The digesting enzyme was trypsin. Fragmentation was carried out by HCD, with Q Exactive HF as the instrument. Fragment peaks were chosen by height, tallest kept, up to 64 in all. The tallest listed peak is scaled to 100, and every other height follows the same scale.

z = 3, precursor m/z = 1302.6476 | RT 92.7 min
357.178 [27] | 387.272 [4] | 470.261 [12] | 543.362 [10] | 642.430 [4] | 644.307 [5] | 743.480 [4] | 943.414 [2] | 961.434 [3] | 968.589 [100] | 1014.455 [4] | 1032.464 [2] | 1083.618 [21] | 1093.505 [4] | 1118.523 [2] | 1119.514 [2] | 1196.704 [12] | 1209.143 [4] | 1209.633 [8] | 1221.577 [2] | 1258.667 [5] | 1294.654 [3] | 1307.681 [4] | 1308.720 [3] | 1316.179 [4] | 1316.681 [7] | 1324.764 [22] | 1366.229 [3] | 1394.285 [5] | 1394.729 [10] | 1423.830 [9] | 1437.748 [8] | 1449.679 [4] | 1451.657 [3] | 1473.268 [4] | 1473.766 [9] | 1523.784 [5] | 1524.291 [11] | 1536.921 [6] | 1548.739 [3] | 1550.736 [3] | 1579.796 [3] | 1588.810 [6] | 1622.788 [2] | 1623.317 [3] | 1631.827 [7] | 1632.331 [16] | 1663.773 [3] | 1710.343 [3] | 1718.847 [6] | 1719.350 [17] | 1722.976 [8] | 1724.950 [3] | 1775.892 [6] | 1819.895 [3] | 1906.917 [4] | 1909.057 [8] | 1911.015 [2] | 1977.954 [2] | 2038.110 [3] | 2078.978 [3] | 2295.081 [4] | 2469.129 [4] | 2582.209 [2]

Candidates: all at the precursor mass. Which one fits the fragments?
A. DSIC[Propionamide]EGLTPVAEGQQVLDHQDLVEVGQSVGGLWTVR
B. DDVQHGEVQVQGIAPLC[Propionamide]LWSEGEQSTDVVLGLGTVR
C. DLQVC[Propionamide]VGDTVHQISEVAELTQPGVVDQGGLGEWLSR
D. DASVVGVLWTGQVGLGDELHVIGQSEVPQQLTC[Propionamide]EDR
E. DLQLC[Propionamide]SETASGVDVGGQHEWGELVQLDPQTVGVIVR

Which one? E, DLQLC[Propionamide]SETASGVDVGGQHEWGELVQLDPQTVGVIVR. Matched b and y fragment ions: 1 for A, 2 for B, 2 for C, 0 for D and 27 for E.

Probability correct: 90%
Annotation: b3 (357.178) | y3 (387.272) | b4 (470.261) | y5 (543.362) | y6 (642.430) | b5 (644.307) | y7 (743.480) | b8-18 (943.414) | b8 (961.434) | y9 (968.589) | b9-18 (1014.455) | b9 (1032.464) | y10 (1083.618) | y11 (1196.704) | y22^2 (1209.143) | y23^2 (1258.667) | y24-17^2 (1307.681) | y24^2 (1316.179) | y24^2+i (1316.681) | y12 (1324.764) | y13 (1423.830) | y27^2 (1437.748) | y28^2 (1473.268) | y28^2+i (1473.766) | y29^2 (1523.784) | y29^2+i (1524.291) | y14 (1536.921) | y30-17^2 (1579.796) | y31-17^2 (1623.317) | y31^2 (1631.827) | y31^2+i (1632.331) | y32-17^2 (1710.343) | y32^2 (1718.847) | y32^2+i (1719.350) | y16 (1722.976) | y17 (1909.057) | y18 (2038.110) | b24 (2582.209)